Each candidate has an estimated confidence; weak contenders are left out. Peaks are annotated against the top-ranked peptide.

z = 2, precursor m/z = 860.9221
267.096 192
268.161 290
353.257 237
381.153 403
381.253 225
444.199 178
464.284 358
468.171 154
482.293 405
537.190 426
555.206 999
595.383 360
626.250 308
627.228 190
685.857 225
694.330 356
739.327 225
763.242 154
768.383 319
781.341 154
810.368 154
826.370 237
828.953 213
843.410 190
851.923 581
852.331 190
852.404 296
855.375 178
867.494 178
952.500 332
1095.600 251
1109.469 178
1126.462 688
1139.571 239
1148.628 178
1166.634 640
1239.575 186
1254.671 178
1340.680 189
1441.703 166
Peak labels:
267.10,y2 +M[+15.9949]T
468.17,y4 +SN
555.21,y5 +S
626.25,y6 +A
739.33,y7 +L
1126.46,y12
1239.58,y13 +I
482.29,b5
595.38,b6 +I
867.49,b10
1095.60,b12 +DL
1166.63,b13 +A
1340.68,b15 +SS
537.19,y5-H2O
464.28,b5-H2O
1148.63,b13-H2O
851.92,prec-H2O 2+
852.40,prec-NH3 2+
Call: TLPGLIGGSADLASSNM[+15.9949]T [99%]
Modified residues: oxidation on M17 | Chemical formula: C71H121N19O28S | Monoisotopic mass: 1719.8349 Da | Share of listed intensity explained: 57% | Neutral mass: 1719.830 Da | Residues whose order the peaks leave open: T1-L5, G7-A10, M17-T18

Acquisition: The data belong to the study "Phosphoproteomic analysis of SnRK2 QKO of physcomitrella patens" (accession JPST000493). Enzymatic digestion was performed using trypsin. Instrument for these spectra: TripleTOF 5600.